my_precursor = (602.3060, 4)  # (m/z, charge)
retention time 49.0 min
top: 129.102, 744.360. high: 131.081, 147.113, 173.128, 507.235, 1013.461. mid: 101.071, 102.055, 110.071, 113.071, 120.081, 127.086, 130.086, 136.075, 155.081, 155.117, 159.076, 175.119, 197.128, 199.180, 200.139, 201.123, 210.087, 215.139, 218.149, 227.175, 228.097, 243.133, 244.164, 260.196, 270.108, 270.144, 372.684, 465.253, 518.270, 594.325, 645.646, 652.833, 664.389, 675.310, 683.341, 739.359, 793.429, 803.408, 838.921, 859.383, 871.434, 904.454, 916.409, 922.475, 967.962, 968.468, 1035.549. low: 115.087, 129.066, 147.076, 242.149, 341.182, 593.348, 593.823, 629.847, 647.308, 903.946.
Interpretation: ASSLIEEAKKAAGHPGDPESQQR, very strong, 99%
Modified residues: none | Protein match: Talin-1 (TLN1, Q9Y490) | Protein positions: 1162-1184 | Organism: Homo sapiens | Observed mass: 2405.195 Da
Peak labels: 744.360 [y6], 1013.461 [y9], 507.235 [y9^2], 173.128 [internal SL-CO], 131.081 [a2], 518.270 [y4], 270.108 [internal PGD], 159.076 [b2], 201.123 [internal SL], 228.097 [b3-H2O], 110.071 [imm. H], 916.409 [y8], 175.119 [y1], 199.180 [internal LI-CO], 683.341 [y19^3], 215.139 [internal IE-CO], 155.081 [internal PG], 243.133 [internal IE], 102.055 [imm. E], 739.359 [y14^2], 968.468 [y18^2 13C], 101.071 [imm. Q], 200.139 [internal AK], 803.408 [y15^2], 859.383 [y7], 465.253 [b9^2], 372.684 [y6^2], 127.086 [internal PG-CO], 967.962 [y18^2], 838.921 [y16^2], 675.310 [y13^2], 645.646 [y18^3], 227.175 [internal LI], 129.066 [internal AG], 341.182 [b4-H2O], 647.308 [y5]

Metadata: This sample is of Homo sapiens origin. The sample: material: peripheral blood mononuclear cells; treatment: inflammatory stimulation plus dexamethasone; extract: cytoplasmic proteins. Peptides were generated by digestion with trypsin. Peptides were fragmented with HCD.